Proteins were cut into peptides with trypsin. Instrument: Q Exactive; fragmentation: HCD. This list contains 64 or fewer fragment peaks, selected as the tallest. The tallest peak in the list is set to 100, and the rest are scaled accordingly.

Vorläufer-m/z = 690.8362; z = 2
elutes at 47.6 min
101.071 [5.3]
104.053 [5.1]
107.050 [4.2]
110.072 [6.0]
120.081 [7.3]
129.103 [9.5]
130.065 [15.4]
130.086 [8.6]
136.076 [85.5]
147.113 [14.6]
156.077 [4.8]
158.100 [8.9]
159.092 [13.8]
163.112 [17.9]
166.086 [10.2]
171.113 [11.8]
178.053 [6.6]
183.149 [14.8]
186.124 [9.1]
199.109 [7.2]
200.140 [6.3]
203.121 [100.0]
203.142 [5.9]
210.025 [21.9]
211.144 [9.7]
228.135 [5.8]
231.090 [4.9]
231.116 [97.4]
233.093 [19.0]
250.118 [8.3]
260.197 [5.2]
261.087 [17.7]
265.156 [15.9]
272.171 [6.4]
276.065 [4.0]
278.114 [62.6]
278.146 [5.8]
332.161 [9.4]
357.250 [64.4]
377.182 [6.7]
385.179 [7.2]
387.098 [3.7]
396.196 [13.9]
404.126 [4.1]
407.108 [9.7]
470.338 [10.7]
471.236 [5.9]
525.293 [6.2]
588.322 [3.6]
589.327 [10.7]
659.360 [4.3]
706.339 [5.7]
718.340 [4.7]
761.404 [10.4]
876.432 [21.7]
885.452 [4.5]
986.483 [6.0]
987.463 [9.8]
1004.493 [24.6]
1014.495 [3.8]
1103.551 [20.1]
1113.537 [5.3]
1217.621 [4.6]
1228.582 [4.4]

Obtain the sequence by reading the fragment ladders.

With a charge of 2+, the precursor at m/z 690.8362 amounts to 1379.658 Da as a neutral molecule.

From the C-terminus, the y series, with water plus one proton (19.018) as its origin:
y1 147.113: +128.095 = K
y2 260.197: +113.084 = L/I
y3 357.250: +97.053 = P
y4 470.338: +113.088 = L/I
y6 761.404: +291.066 = possibly C(+57.02) + M
y7 876.432: +115.028 = D
y8 1004.493: +128.061 = Q
y9 1103.551: +99.058 = V
End of the y ladder to MH+: 277.11 = possibly N + Y

b series, N-terminal residue first, counted from a proton (1.007):
b2 278.114: +277.107 = possibly N + Y
b3 377.182: +99.068 = V

Together the steps give {277.107}VQD{291.066}LPLK, with each open stretch written as its mass. Read L as L or I.

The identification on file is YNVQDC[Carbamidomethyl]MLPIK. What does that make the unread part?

The gap of 277.107 is YN, calculated 277.106.
The gap of 291.066 is C[Carbamidomethyl]M, calculated 291.071.
The whole peptide comes to 1379.658 Da, against 1379.658 measured.

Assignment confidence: confident
What each peak is:
136.076 immonium Y
357.250 y_3
278.114 b_2
1004.493 y_8
876.432 y_7
1103.551 y_9
261.087 b_2-17
183.149 internal LP-28
147.113 y_1
470.338 y_4
761.404 y_6
987.463 y_8-17
407.108 internal DC[Carbamidomethyl]M
211.144 internal LP
129.103 y_1-18
130.086 y_1-17
250.118 a_2
377.182 b_3
200.140 internal VQ-28
986.483 y_8-18
228.135 internal VQ
101.071 immonium Q
260.197 y_2
104.053 immonium M
404.126 internal QDC[Carbamidomethyl]
276.065 internal DC[Carbamidomethyl]